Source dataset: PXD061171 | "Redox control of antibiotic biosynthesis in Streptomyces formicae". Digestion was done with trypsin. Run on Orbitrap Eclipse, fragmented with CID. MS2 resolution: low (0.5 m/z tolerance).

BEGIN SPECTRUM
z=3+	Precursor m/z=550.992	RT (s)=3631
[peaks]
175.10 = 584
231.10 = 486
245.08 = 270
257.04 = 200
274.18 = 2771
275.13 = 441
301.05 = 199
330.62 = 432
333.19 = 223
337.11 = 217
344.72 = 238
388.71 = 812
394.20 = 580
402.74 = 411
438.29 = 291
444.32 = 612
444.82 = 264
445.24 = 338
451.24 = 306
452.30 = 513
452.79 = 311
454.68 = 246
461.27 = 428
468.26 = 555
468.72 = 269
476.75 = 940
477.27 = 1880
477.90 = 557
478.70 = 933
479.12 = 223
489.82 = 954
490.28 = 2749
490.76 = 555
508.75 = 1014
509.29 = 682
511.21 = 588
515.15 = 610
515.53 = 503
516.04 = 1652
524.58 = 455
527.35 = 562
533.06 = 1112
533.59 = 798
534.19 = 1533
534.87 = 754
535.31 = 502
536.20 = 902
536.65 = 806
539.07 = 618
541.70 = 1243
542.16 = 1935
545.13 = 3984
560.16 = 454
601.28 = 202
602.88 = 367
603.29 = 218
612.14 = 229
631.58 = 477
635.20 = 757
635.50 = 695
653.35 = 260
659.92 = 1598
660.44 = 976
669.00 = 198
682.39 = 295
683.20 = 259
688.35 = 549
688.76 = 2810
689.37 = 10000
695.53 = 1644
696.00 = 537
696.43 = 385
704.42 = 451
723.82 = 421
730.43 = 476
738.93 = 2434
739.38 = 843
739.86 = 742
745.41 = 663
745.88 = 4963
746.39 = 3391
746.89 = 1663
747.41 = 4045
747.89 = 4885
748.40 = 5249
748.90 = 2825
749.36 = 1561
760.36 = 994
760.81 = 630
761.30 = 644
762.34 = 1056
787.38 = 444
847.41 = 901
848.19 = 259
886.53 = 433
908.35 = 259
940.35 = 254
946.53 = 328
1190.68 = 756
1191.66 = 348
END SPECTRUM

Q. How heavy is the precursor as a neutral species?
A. Neutral mass: 1649.954 Da; formula: (m/z − 1.00728) × 3.

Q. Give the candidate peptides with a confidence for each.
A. (tmtpro)-RPFVVLTSNASR
Confidence: 0.99

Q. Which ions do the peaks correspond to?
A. {"748.40": "y7", "545.13": "precursor-H2O+++", "738.93": "b11++", "695.53": "b10++", "659.92": "b9++", "534.19": "y5", "508.75": "b6++", "847.41": "y8", "635.20": "y6", "1190.68": "y11", "175.10": "y1", "461.27": "b1", "602.88": "b8++", "1191.66": "y11 isotope", "946.53": "y9", "333.19": "y3"}

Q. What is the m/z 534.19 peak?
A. Ion: y5. m/z: 534.19. Corresponds to the last 5 residues (SNASR), charge 1+.